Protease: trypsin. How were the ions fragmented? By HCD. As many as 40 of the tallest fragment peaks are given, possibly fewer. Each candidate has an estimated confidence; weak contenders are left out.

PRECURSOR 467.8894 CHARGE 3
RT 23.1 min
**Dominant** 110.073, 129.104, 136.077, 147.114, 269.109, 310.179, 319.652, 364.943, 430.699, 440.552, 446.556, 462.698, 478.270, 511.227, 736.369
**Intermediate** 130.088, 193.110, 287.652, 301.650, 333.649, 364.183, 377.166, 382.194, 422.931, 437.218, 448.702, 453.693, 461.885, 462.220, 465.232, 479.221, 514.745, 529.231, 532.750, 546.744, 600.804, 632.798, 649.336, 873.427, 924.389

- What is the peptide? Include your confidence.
  #1 HMIM(ox)HSGNPAYK, 0.99

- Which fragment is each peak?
  - b8++, 462.698
- imm H, 110.073
- y7, 736.369
- precursor-CH4SO+++, 446.556
- b9++, 511.227
- imm Y, 136.077
- y2, 310.179
- y1, 147.114
- y1-H2O, 129.104
- b2, 269.109
- y4, 478.270
- y6, 649.336
- y1-NH3, 130.088
- b10++, 546.744
- b4, 529.231
- b5++, 333.649
- b8-H2O++, 453.693
- precursor-H2O+++ M+1, 462.220
- b3, 382.194
- b4-CH4SO, 465.232
- precursor-H2O+++, 461.885
- b8, 924.389
- y8++, 437.218
- y8, 873.427
- y11-CH4SO++, 600.804
- b6++, 377.166
- b3-H2O, 364.183
- y11++, 632.798

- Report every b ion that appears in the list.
  b2, b3, b4, b5, b6, b8, b9 and b10.

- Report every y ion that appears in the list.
  y1, y2, y4, y6, y7, y8 and y11.